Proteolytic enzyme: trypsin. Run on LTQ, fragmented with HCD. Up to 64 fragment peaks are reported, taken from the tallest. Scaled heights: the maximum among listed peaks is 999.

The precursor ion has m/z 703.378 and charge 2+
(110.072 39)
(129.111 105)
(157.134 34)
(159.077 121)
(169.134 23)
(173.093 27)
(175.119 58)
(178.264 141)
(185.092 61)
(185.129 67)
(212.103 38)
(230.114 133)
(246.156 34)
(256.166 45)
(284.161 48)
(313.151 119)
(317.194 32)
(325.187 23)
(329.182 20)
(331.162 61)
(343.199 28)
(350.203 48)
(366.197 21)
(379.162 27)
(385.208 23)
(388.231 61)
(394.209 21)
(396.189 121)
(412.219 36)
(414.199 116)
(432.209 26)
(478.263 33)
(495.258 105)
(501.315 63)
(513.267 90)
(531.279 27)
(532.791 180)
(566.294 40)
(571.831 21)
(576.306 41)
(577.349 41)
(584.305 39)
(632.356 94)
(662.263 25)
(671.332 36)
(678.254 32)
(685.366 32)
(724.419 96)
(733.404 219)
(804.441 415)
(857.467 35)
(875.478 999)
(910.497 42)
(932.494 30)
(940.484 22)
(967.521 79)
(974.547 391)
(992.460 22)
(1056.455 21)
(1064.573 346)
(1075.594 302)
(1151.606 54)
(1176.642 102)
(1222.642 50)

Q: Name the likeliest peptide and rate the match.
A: TGATTVAATMIAAAR - high

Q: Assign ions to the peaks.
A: 175.119 = y1, 246.156 = y2, 317.194 = y3, 388.231 = y4, 501.315 = y5, 632.356 = y6, 733.404 = y7, 804.441 = y8, 875.478 = y9, 974.547 = y10, 1075.594 = y11, 1176.642 = y12, 159.077 = b2, 230.114 = b3, 331.162 = b4, 432.209 = b5, 531.279 = b6, 394.209 = y8-NH3++, 857.467 = y9-H2O, 212.103 = b3-H2O, 313.151 = b4-H2O, 414.199 = b5-H2O, 513.267 = b6-H2O, 584.305 = b7-H2O, 157.134 = internal IA-CO, 173.093 = internal AT, 185.129 = internal IA, 256.166 = internal IAA, 343.199 = internal TVAA

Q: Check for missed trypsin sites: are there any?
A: No missed cleavages.

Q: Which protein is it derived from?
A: Pseudouridine-5'-phosphate glycosidase (psuG, Q2K7T1), residues 107 to 121.

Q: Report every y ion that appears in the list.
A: y1, y2, y3, y4, y5, y6, y7, y8, y9, y10, y11 and y12.

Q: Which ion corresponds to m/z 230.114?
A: Ion: b3. m/z: 230.114. Corresponds to the first 3 residues (TGA), charge 1+.